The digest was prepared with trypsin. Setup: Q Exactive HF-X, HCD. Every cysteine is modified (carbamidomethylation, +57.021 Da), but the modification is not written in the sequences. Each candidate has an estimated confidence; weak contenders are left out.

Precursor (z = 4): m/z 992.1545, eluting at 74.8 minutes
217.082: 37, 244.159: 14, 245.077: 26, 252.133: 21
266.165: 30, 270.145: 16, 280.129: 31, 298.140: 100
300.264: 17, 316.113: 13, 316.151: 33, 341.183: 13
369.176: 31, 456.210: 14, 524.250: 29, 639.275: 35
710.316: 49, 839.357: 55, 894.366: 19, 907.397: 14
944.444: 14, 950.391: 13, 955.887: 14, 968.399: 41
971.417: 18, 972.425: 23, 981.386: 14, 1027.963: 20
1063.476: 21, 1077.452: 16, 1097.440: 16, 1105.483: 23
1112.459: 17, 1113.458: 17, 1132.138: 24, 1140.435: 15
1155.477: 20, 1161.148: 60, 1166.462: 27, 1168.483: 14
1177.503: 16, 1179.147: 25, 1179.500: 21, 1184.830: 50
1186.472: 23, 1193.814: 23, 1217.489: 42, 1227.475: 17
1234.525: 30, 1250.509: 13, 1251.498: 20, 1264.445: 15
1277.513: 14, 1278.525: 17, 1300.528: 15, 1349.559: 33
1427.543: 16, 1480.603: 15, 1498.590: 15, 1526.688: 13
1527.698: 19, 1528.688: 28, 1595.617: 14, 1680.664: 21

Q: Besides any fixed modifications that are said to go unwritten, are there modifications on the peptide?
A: Yes, it carries a heavy SILAC label on R9, a SILAC label on K20, phosphorylation on S26 and a SILAC label on K35.

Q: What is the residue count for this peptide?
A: A total of 35 residues.

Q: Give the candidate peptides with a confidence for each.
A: ESVASGDDR[+6.0201]AEEDMDEAIEK[+4.0251]GEAEQS[+79.9663]EEEADEEDK[+4.0251]
How sure: 0.99

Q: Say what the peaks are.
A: b2 = 217.082, internal-ED = 245.077, y2 = 266.165, b3-18 = 298.140, internal-DEA = 316.113, b3 = 316.151, b4-18 = 369.176, b5-18 = 456.210, y4 = 524.250, y5 = 639.275, y6 = 710.316, y7 = 839.357, y8-18 = 950.391, y16^2 = 955.887, y8 = 968.399, y17-98^2 = 971.417, y18-98^2 = 1027.963, y19-98^2 = 1063.476, y9 = 1097.440, b11-18 = 1105.483, y19^2 = 1112.459, y10-98 = 1166.462, y20-17^2 = 1168.483, y31^3 = 1193.814, y32^3 = 1217.489, y33^3 = 1250.509, y10 = 1264.445, b13-18 = 1349.559, b14-18 = 1480.603, b14 = 1498.590, b15-18 = 1595.617, y15-98 = 1680.664

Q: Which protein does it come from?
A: Microtubule-associated protein 1B (MAP1B, P46821), residues 991 to 1025.

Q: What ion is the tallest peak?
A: m/z 298.140 represents b3-18, namely the first 3 residues (ESV), charge 1+ after loss of water.

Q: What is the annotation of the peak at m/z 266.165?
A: m/z 266.165 represents y2, namely the last 2 residues (DK), charge 1+.

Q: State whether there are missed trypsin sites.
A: Missed cleavages: none.